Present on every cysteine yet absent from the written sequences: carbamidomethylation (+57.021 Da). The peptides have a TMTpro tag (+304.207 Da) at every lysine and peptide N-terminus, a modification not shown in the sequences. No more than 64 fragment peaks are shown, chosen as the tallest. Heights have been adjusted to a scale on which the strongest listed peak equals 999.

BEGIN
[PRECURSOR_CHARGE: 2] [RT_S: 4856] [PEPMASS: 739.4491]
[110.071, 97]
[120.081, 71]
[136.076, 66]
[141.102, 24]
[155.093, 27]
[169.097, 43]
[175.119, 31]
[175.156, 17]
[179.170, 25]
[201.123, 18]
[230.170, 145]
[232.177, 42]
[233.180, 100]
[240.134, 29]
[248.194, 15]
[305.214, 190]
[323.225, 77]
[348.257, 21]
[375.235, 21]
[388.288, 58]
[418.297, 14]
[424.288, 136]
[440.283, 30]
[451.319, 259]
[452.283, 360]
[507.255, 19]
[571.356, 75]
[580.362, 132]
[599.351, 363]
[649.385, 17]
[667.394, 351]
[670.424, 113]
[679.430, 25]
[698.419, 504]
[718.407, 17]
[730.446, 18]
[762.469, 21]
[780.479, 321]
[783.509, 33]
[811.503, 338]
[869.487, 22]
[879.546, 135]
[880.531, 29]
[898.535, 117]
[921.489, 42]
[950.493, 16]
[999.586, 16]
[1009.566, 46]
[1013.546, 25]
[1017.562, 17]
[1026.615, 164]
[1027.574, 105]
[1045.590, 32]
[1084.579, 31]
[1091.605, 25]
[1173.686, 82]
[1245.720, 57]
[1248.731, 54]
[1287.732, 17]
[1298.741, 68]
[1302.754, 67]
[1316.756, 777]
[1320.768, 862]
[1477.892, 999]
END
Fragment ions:
ion	m/z
y1 +K	451.319
y2 +E	580.362
y3 +S	667.394
y4 +L	780.479
y5 +V	879.546
y6 +F	1026.615
b1 +F	452.283
b2 +F	599.351
b3 +V	698.419
b4 +L	811.503
b5 +S	898.535
b6 +E	1027.574
y3-H2O	649.385
y4-H2O	762.469
b5-H2O	880.531
b6-H2O	1009.566
a1	424.288
a2	571.356
a3	670.424
a4	783.509
a6	999.586
precursor-H2O++	730.446
precursor	1477.892
internal LS	201.123
imm. F	120.081
whole tag	305.214
Potential peptides:
1. FFVLSEK (prob. 0.99)
Modifications: only the fixed ones; Elemental formula: C59[13C]14H114N10[15N]4O17; Mass error: -0.1 ppm; Explained intensity: 61%; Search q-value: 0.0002; Residues whose order the peaks leave open: none

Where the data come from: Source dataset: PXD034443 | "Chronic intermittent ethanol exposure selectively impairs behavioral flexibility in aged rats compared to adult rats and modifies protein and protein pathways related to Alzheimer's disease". Taxonomy: Rattus norvegicus. Recorded for this sample: material: hippocampus; time: aged (70 weeks old at start); tmt mix: ethanol gavage and water gavage rats; fraction: 20. The sample was digested using trypsin. Instrument used: Q Exactive HF.